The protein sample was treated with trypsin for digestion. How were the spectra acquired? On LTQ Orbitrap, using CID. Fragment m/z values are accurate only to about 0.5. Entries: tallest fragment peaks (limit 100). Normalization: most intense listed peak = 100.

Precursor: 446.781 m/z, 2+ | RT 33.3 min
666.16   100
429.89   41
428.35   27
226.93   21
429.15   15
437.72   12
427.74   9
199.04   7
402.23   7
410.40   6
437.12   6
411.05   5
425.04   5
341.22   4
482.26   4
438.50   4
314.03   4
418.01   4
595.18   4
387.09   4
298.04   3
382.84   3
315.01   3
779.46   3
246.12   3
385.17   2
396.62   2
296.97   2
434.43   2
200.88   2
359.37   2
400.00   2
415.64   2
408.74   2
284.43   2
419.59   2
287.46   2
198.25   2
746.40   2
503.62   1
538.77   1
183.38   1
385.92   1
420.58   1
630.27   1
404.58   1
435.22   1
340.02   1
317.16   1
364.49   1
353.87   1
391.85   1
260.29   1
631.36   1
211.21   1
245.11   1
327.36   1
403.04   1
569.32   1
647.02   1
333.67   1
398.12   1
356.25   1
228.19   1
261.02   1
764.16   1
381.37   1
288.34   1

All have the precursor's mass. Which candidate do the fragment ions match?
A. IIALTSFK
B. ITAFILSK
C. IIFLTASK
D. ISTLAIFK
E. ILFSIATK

IIALTSFK (A).

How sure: confident
Identified fragments: 666.16 is y(6), 226.93 is b(2), 437.72 is parent-H2O++, 199.04 is a(2), 411.05 is b(4), 482.26 is y(4), 595.18 is y(5), 298.04 is b(3), 779.46 is y(7)